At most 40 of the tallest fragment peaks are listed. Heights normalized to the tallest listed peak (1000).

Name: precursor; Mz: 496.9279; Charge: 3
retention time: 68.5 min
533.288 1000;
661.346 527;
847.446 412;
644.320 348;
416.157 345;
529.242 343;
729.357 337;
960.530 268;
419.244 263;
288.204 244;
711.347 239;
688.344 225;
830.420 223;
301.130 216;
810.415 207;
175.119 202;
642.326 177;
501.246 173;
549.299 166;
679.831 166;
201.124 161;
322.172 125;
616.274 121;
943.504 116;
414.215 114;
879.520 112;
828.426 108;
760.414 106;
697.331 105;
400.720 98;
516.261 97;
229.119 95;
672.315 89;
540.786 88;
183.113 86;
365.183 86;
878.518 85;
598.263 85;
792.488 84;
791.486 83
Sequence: LDYHISVQNMLR
Estimated probability: 99%
PTMs: none
Chemical formula: C65H105N19O19S
Monoisotopic mass: 1487.7555 Da
Intensity explained: 87%
Bond coverage: 11 of 11
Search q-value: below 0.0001
Precursor neutral mass: 1487.762 Da
Stretches of unproven order: none
Fragment ions: 175.119 (y1) | 201.124 (a2) | 229.119 (b2) | 288.204 (y2) | 301.130 (internal YH) | 365.183 (b6++) | 414.215 (internal YHI) | 416.157 (internal DYH) | 419.244 (y3) | 501.246 (a4) | 516.261 (y4-NH3) | 529.242 (b4) | 533.288 (y4) | 540.786 (y9-NH3++) | 549.299 (y9++) | 642.326 (b5) | 644.320 (y5-NH3) | 661.346 (y5) | 679.831 (y11-NH3++) | 688.344 (y11++) | 711.347 (b6-H2O) | 729.357 (b6) | 760.414 (y6) | 810.415 (b7-H2O) | 828.426 (b7) | 830.420 (y7-NH3) | 847.446 (y7) | 943.504 (y8-NH3) | 960.530 (y8)

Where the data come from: Organism of origin: Cricetulus griseus. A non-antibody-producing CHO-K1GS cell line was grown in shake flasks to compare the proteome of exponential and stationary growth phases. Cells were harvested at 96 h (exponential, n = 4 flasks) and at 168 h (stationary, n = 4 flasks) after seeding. Sample conditions: strain: CHO-K1GS (non-antibody producing); material: cell pellet; medium: CD FortiCHO with 4 mM L-glutamine; treatment: cycloheximide before harvest; dose: 100 µg/ml for 5 min; time: 96 h (exponential phase). enzyme=trypsin. Tandem mass spectra were obtained on Orbitrap Eclipse by means of HCD fragmentation.